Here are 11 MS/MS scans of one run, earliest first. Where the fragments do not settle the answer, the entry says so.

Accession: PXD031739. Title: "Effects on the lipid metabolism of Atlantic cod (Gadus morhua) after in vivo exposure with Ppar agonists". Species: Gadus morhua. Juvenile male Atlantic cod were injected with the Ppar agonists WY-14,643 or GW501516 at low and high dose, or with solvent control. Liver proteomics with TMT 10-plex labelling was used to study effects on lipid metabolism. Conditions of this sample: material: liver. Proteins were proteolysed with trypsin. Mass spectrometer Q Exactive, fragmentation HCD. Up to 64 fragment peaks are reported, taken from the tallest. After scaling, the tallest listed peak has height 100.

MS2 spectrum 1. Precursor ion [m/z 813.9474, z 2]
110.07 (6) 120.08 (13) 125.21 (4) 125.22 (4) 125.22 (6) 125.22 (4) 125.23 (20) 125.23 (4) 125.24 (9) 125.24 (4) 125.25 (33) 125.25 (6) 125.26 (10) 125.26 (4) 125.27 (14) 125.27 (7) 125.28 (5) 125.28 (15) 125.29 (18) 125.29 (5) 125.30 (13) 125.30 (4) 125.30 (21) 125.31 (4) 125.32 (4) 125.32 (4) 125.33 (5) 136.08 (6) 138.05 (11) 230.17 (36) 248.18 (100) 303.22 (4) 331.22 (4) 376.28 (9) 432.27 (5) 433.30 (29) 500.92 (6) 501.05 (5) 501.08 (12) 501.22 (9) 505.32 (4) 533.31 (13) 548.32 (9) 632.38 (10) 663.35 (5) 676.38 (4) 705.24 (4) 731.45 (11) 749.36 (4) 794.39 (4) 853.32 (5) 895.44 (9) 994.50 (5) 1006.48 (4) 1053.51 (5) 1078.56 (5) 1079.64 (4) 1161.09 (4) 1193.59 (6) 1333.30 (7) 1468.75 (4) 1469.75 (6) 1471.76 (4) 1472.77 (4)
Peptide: [TMT6plex]-TTTVVTMDN[Deamidated]GK[TMT6plex] picked at isotope +1 [90%]
Identified fragments:
- 230.17: tag ion
- 303.22: a1
- 331.22: b1
- 376.28: y1
- 432.27: b2
- 433.30: y2
- 505.32: a3
- 533.31: b3
- 548.32: y3
- 632.38: b4
- 663.35: y4
- 731.45: b5
- 794.39: y5
- 895.44: y6
- 994.50: y7
- 1078.56: b8
- 1193.59: b9

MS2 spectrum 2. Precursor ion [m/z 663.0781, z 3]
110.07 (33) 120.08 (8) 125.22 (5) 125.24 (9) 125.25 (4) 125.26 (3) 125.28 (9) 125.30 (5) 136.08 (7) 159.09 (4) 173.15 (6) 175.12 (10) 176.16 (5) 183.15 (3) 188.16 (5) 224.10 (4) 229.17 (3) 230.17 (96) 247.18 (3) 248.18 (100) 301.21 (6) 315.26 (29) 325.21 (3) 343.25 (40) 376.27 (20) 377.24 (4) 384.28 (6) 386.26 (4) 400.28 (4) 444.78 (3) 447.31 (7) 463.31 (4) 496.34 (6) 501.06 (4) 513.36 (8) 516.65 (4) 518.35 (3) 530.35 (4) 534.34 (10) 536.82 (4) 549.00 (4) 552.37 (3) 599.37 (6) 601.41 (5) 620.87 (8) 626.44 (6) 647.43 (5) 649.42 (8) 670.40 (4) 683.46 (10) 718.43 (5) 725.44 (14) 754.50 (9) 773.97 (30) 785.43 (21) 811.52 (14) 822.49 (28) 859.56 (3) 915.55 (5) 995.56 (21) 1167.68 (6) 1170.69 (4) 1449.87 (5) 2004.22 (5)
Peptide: [TMT6plex]-LPPPK[TMT6plex]PLPGAGTLNR picked at isotope +1 [75%] / none of these [25%]
Identified fragments:
- 175.12: y1
- 230.17: tag ion
- 315.26: a1
- 343.25: b1
- 496.34: b5++
- 552.37: internal-PPK[TMT6plex]
- 601.41: b7++
- 649.42: internal-PPPK[TMT6plex]
- 725.44: y12++
- 773.97: y13++
- 785.43: y8
- 822.49: y14++
- 859.56: internal-PPPK[TMT6plex]PL
- 995.56: y10
- 1449.87: y12

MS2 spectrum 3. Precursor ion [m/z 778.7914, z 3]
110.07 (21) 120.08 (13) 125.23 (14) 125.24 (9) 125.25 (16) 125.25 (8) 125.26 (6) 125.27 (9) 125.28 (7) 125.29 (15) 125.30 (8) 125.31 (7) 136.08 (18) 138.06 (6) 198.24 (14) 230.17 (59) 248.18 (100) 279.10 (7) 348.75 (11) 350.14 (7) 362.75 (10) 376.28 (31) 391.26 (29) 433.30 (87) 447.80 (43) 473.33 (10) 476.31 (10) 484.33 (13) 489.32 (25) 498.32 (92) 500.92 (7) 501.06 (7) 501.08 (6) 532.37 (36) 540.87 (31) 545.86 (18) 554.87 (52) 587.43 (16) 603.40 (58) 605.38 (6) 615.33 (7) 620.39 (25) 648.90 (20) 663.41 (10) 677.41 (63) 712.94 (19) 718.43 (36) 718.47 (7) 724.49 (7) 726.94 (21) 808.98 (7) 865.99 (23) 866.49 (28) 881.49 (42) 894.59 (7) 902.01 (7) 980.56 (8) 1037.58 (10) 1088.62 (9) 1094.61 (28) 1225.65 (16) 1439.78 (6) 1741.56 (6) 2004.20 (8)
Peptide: [TMT6plex]-K[TMT6plex]HGITIMGGVYDAVGK[TMT6plex] picked at isotope +1 [99%]
Identified fragments:
- 110.07: immonium H
- 136.08: immonium Y
- 230.17: tag ion
- 279.10: internal-YD
- 350.14: internal-YDA
- 362.75: b2++
- 376.28: y1
- 391.26: b3++
- 433.30: y2
- 447.80: b4++
- 489.32: b5-H2O++
- 498.32: b5++
- 532.37: y3
- 545.86: b6-H2O++
- 554.87: b6++
- 587.43: b1
- 603.40: y4
- 620.39: b7++
- 648.90: b8++
- 677.41: b9++
- 718.43: y5
- 724.49: b2
- 726.94: b10++
- 865.99: b12++
- 866.49: b12++ iso1
- 881.49: y6
- 894.59: b4
- 980.56: y7
- 1037.58: y8
- 1094.61: y9
- 1225.65: y10
- 1439.78: y12

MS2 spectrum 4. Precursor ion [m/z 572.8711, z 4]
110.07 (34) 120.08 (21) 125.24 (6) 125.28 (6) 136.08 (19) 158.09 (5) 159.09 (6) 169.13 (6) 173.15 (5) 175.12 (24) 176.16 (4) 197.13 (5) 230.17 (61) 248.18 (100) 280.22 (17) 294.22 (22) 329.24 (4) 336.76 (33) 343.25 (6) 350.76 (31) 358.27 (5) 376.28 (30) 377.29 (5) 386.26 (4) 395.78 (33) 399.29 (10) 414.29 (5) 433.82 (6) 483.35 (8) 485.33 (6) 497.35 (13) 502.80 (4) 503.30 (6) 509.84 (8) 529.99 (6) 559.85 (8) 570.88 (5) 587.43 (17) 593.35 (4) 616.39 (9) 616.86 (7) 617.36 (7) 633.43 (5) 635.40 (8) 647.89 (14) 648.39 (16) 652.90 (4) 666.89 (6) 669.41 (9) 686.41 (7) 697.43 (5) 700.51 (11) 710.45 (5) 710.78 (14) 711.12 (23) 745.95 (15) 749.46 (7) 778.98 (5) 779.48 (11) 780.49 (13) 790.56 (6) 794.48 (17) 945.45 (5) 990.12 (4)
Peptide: [TMT6plex]-K[TMT6plex]LPPVFELDGK[TMT6plex]K[TMT6plex] picked at isotope +1 [99%]
Identified fragments:
- 120.08: immonium F
- 230.17: tag ion
- 294.22: b1++
- 350.76: b2++
- 358.27: y1-H2O
- 376.28: y1
- 395.78: y3++
- 399.29: b3++
- 497.35: b5++
- 509.84: y5++
- 529.99: y10+++
- 570.88: b6++
- 587.43: b1
- 635.40: b7++
- 647.89: y7++
- 648.39: y7++ iso1
- 697.43: y8++
- 700.51: b2
- 745.95: y9++
- 749.46: b9++
- 790.56: y3
- 794.48: y10++

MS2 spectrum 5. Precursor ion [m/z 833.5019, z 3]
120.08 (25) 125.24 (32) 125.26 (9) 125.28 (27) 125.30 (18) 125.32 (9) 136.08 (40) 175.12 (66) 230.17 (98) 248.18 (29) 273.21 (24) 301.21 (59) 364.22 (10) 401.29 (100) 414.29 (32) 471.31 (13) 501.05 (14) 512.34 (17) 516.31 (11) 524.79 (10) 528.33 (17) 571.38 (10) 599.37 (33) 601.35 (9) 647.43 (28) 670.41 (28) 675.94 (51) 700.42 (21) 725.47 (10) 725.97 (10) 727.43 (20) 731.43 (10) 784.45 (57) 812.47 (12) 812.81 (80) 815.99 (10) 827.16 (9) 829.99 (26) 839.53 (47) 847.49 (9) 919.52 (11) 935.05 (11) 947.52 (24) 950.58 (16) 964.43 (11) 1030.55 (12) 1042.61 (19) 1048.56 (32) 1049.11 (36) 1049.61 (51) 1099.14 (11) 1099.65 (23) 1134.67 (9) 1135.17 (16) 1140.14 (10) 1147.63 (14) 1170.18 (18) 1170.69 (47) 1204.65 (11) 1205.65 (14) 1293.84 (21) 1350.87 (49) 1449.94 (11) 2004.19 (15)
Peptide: [TMT6plex]-ALGGAAGGYTVGPK[TMT6plex]PLIDLLR picked at isotope +1 [99%]
Identified fragments:
- 136.08: immonium Y
- 175.12: y1
- 230.17: tag ion
- 273.21: a1
- 301.21: b1
- 401.29: y3
- 414.29: b2
- 471.31: b3
- 512.34: internal-GPK[TMT6plex]
- 516.31: y4
- 528.33: b4
- 571.38: a5
- 599.37: b5
- 647.43: y9++
- 670.41: b6
- 675.94: y10++
- 725.47: y11++
- 725.97: y11++ iso1
- 727.43: b7
- 784.45: b8
- 827.16: precursor-H2O+++
- 829.99: b14++
- 839.53: y7
- 919.52: a9
- 935.05: b16++
- 947.52: b9
- 1030.55: b10-H2O
- 1042.61: y19++
- 1048.56: b10
- 1049.11: b18++
- 1049.61: b18++ iso1
- 1099.14: y20++
- 1099.65: y20++ iso1
- 1147.63: b11
- 1204.65: b12
- 1205.65: b12 iso1
- 1293.84: y9
- 1350.87: y10
- 1449.94: y11

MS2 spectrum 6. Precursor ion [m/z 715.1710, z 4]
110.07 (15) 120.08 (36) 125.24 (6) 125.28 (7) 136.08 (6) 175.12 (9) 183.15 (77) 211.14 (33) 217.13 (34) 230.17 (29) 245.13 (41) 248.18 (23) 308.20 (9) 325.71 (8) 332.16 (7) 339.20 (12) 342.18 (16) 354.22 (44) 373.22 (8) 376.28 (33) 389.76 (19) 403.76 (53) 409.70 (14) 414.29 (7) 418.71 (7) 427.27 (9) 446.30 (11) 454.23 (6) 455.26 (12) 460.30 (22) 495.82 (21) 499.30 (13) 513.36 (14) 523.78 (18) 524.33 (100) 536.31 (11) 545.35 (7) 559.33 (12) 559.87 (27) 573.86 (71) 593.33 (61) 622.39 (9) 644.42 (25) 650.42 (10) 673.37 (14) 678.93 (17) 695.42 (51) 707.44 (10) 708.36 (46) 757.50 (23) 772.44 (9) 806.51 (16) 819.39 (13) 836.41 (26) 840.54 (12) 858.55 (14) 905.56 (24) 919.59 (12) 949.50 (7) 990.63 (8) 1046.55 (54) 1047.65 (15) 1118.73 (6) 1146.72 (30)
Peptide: [TMT6plex]-AIVHGVIAGVPIPFPIPIQDGC[Carbamidomethyl]K[TMT6plex] picked at isotope +1 [99%]
Identified fragments:
- 110.07: immonium H
- 120.08: immonium F
- 183.15: internal-PI-CO
- 211.14: internal-PI
- 217.13: internal-PF-CO
- 230.17: tag ion
- 245.13: internal-PF
- 308.20: internal-PIP
- 325.71: b4++
- 339.20: internal-PIQ
- 342.18: internal-PFP
- 354.22: b5++
- 376.28: y1
- 403.76: b6++
- 409.70: y5-H2O++
- 414.29: b2
- 418.71: y5++
- 454.23: internal-PIQD
- 455.26: internal-PIPF
- 460.30: b7++
- 495.82: b8++
- 513.36: b3
- 523.78: y7++
- 524.33: b9++
- 536.31: y2
- 573.86: b10++
- 593.33: y3
- 622.39: b11++
- 650.42: b4
- 678.93: b12++
- 707.44: b5
- 708.36: y4
- 806.51: b6
- 819.39: y5-NH3
- 836.41: y5
- 919.59: b7
- 949.50: y6
- 990.63: b8
- 1046.55: y7
- 1047.65: b9
- 1118.73: a10
- 1146.72: b10

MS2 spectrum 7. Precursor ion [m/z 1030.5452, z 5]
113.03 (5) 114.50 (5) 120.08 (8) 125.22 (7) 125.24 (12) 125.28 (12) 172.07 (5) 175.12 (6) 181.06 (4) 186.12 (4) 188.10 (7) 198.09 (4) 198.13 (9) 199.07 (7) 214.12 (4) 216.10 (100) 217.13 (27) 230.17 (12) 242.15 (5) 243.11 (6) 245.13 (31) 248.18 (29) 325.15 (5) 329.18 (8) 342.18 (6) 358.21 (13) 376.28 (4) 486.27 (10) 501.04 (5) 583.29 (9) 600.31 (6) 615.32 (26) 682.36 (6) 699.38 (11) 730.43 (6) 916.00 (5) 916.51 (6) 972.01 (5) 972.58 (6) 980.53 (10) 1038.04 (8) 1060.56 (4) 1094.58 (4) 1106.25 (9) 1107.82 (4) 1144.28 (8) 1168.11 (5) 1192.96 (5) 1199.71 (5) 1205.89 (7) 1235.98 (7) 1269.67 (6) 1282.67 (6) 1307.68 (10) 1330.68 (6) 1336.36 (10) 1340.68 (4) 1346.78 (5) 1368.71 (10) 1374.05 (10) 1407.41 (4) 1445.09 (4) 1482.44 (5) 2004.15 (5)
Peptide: [TMT6plex]-TNIPFLQNVLSNTQFLHATVDTQFIDENQELFNLK[TMT6plex]PTQNR picked at isotope +2 [40%] / [TMT6plex]-TN[Deamidated]IPFLQNVLSNTQFLHATVDTQFIDENQELFNLK[TMT6plex]PTQNR picked at isotope +1 [15%] / [TMT6plex]-TNIPFLQN[Deamidated]VLSNTQFLHATVDTQFIDENQELFNLK[TMT6plex]PTQNR picked at isotope +1 [15%] / [TMT6plex]-TNIPFLQNVLSN[Deamidated]TQFLHATVDTQFIDENQELFNLK[TMT6plex]PTQNR picked at isotope +1 [10%] / none of these [20%]
A deamidated peptide is hard to tell from a heavier isotope of the unmodified one.
Identified fragments (best match):
- 120.08: immonium F
- 175.12: y1
- 230.17: tag ion
- 342.18: internal-QNV
- 358.21: internal-IPF
- 486.27: internal-PFLQ
- 600.31: internal-PFLQN
- 615.32: y5
- 699.38: internal-PFLQNV
- 730.43: y10++
- 916.00: y13++
- 916.51: y13++ iso1
- 972.01: y14-NH3++
- 972.58: y6
- 980.53: y14++
- 1038.04: y15++
- 1094.58: y16++
- 1168.11: y17++
- 1199.71: y8
- 1282.67: y19++
- 1330.68: y32+++
- 1346.78: y9
- 1368.71: y33+++

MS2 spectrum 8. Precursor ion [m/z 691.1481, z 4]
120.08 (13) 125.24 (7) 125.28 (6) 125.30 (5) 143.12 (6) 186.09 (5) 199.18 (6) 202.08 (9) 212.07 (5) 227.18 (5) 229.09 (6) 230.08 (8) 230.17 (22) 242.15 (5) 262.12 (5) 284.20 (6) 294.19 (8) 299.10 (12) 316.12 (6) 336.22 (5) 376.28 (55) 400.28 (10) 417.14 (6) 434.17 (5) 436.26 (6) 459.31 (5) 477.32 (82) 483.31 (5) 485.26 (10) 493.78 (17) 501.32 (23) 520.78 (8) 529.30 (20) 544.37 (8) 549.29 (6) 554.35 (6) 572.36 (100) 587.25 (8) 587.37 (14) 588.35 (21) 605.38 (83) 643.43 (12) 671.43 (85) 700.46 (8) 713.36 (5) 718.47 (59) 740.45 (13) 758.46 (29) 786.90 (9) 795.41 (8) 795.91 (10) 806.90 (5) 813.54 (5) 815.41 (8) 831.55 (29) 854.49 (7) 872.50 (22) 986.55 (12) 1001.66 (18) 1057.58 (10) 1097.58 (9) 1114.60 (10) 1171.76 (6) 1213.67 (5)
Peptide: [TMT6plex]-GLTAVSNNAGVDNFGLGLLLQTK[TMT6plex] picked at isotope +1 [99%]
Identified fragments:
- 120.08: immonium F
- 186.09: internal-NA
- 199.18: internal-LL-CO
- 202.08: internal-SN
- 227.18: internal-LL
- 229.09: internal-NN
- 230.08: internal-DN
- 230.17: tag ion
- 242.15: internal-LQ
- 262.12: internal-NF
- 284.20: internal-LGL
- 294.19: y3-H2O++
- 316.12: internal-SNN
- 376.28: y1
- 400.28: b2
- 434.17: internal-DNFG
- 459.31: y2-H2O
- 477.32: y2
- 483.31: b3-H2O
- 501.32: b3
- 544.37: a4
- 554.35: b4-H2O
- 572.36: b4
- 587.37: y3-H2O
- 588.35: y3-NH3
- 605.38: y3
- 643.43: a5
- 671.43: b5
- 700.46: y4-H2O
- 718.47: y4
- 740.45: b6-H2O
- 758.46: b6
- 813.54: y5-H2O
- 831.55: y5
- 854.49: b7-H2O
- 872.50: b7
- 986.55: b8
- 1001.66: y7
- 1057.58: b9
- 1097.58: b10-NH3
- 1114.60: b10
- 1171.76: y9
- 1213.67: b11

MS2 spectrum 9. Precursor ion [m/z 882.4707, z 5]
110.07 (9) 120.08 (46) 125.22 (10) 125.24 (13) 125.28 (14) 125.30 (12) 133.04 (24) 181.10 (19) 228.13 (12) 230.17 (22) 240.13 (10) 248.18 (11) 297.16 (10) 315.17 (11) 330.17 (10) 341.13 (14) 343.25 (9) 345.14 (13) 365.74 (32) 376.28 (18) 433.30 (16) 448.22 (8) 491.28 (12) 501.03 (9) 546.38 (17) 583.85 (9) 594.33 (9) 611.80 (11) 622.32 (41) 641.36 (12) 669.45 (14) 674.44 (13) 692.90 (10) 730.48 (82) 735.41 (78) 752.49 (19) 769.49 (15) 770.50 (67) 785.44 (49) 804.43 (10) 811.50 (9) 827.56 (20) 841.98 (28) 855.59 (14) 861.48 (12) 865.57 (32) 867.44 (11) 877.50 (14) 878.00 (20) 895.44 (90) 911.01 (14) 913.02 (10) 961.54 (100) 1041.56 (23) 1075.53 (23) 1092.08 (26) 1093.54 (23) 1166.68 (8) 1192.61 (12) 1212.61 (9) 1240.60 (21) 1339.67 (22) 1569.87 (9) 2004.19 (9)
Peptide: [TMT6plex]-FNMIC[Carbamidomethyl]PTFVQTDIINSLTC[Carbamidomethyl]PAALGQFAHLADPTRK[TMT6plex] picked at isotope +2 [80%] / [TMT6plex]-FNMIC[Carbamidomethyl]PTFVQTDIIN[Deamidated]SLTC[Carbamidomethyl]PAALGQFAHLADPTRK[TMT6plex] picked at isotope +1 [5%]
A deamidated peptide is hard to tell from a heavier isotope of the unmodified one.
Identified fragments (best match):
- 110.07: immonium H
- 120.08: immonium F
- 133.04: immonium C(cam)
- 228.13: internal-VQ
- 230.17: tag ion
- 240.13: internal-PAA
- 297.16: internal-INS-H2O
- 315.17: internal-INS
- 330.17: internal-TDI
- 345.14: internal-QTD
- 365.74: y4++
- 376.28: y1
- 491.28: b2
- 583.85: y8++
- 594.33: a3
- 622.32: b3
- 641.36: y16+++
- 692.90: y10++
- 730.48: y4
- 735.41: b4
- 785.44: y12++
- 841.98: y13++
- 867.44: a5
- 877.50: y14++
- 878.00: y14++ iso1
- 895.44: b5
- 913.02: y15++
- 961.54: y16++
- 1041.56: y17++
- 1075.53: b7-H2O
- 1092.08: y18++
- 1093.54: b7
- 1166.68: y8
- 1212.61: a8
- 1240.60: b8
- 1339.67: b9
- 1569.87: y12

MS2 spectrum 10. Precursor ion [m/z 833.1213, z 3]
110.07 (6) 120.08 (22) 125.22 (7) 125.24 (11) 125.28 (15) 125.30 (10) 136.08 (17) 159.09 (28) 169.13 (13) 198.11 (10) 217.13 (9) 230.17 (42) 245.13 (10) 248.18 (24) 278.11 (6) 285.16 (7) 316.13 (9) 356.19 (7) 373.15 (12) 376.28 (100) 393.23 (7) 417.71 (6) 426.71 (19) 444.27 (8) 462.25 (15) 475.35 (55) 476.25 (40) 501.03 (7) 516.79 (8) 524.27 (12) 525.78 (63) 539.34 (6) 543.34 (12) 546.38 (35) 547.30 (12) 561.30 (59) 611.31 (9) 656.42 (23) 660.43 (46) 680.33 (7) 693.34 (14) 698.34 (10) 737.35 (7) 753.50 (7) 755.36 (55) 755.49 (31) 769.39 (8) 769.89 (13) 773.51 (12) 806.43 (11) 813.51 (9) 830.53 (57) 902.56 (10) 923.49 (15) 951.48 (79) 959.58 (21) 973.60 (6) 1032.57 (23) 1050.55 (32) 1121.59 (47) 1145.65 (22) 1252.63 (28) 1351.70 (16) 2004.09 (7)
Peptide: [TMT6plex]-YMSSGPVVAMVWEGLNAVK[TMT6plex] picked at isotope +1 [99%]
Identified fragments:
- 136.08: immonium Y
- 159.09: immonium W
- 230.17: tag ion
- 285.16: internal-GLN
- 316.13: internal-WE
- 356.19: internal-GLNA
- 373.15: internal-WEG
- 376.28: y1
- 393.23: b1
- 475.35: y2
- 524.27: b2
- 546.38: y3
- 611.31: b3
- 660.43: y4
- 680.33: b4-H2O
- 698.34: b4
- 737.35: b5-H2O
- 755.36: b5
- 773.51: y5
- 813.51: y6-NH3
- 830.53: y6
- 923.49: a7
- 951.48: b7
- 959.58: y7
- 1050.55: b8
- 1121.59: b9
- 1145.65: y8
- 1252.63: b10
- 1351.70: b11

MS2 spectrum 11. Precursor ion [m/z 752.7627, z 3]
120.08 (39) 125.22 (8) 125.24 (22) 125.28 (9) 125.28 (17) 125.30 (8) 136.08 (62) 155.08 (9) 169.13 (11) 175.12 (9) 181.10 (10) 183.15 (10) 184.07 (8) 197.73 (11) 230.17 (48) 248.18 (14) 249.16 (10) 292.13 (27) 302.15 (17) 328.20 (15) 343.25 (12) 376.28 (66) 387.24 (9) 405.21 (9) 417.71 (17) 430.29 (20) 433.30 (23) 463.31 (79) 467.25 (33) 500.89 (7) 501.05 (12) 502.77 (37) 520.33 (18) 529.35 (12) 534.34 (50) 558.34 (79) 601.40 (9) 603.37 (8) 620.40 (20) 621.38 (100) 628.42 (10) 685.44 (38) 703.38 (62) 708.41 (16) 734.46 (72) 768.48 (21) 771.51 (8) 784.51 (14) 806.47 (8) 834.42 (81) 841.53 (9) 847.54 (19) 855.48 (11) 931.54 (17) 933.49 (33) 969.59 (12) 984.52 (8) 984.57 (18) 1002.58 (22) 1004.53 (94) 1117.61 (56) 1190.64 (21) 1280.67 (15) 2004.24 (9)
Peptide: [TMT6plex]-ISTGN[Deamidated]MVALYQILSASK[TMT6plex] picked at isotope +1 [90%]
Identified fragments:
- 136.08: immonium Y
- 230.17: tag ion
- 292.13: internal-YQ
- 343.25: b1
- 376.28: y1
- 405.21: internal-LYQ
- 430.29: b2
- 463.31: y2
- 534.34: y3
- 603.37: y4-H2O
- 621.38: y4
- 703.38: b5
- 734.46: y5
- 834.42: b6
- 847.54: y6
- 933.49: b7
- 1004.53: b8
- 1117.61: b9
- 1280.67: b10